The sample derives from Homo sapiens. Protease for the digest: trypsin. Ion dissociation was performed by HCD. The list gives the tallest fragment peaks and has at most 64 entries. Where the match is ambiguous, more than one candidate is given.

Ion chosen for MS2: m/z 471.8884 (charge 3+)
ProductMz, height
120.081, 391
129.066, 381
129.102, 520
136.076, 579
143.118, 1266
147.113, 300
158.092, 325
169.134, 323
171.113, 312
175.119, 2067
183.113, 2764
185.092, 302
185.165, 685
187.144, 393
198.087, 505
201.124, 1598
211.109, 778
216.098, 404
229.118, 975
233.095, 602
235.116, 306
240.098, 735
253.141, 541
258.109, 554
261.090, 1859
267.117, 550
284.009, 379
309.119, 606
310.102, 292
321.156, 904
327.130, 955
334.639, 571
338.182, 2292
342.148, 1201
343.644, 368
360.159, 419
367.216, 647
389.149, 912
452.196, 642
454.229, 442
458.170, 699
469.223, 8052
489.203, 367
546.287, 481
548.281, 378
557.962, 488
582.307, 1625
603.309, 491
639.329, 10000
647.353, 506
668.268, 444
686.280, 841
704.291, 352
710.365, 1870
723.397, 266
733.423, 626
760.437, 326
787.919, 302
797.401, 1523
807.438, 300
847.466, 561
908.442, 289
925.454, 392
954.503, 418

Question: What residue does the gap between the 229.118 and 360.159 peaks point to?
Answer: The distance between the peaks is 131.041, which fits the residue mass of methionine (M), 131.040.

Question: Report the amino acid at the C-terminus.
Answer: Residue: arginine (R).

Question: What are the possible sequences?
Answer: EVMEQSAGIMYR [confident]

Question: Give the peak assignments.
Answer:
ion	m/z
y5	639.33
y3	469.22
y2	338.18
y1	175.12
y6	710.37
internal ME	261.09
y4	582.31
a2	201.12
y7	797.40
internal GI-CO	143.12
b3-H2O	342.15
b2	229.12
internal MEQ	389.15
y2-NH3	321.16
b6-H2O	686.28
b2-H2O	211.11
internal EQ-H2O	240.10
y3-NH3	452.20
internal ME-CO	233.10
imm. Y	136.08
internal EQ	258.11
internal QS-H2O	198.09
y8-H2O²⁺	454.23
b3	360.16
internal QS	216.10
y8	925.45
internal AG	129.07
b4	489.20
b6	704.29
y1-NH3	158.09
internal GI	171.11
y3²⁺	235.12

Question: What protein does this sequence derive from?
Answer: Ly6/PLAUR domain-containing protein 1 (LYPD1, Q8N2G4), residues 57 to 68.

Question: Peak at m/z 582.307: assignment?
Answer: mz=582.307; ion=y4; description=the last 4 residues (IMYR), charge 1+

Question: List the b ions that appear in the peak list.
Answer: b2, b3, b4 and b6.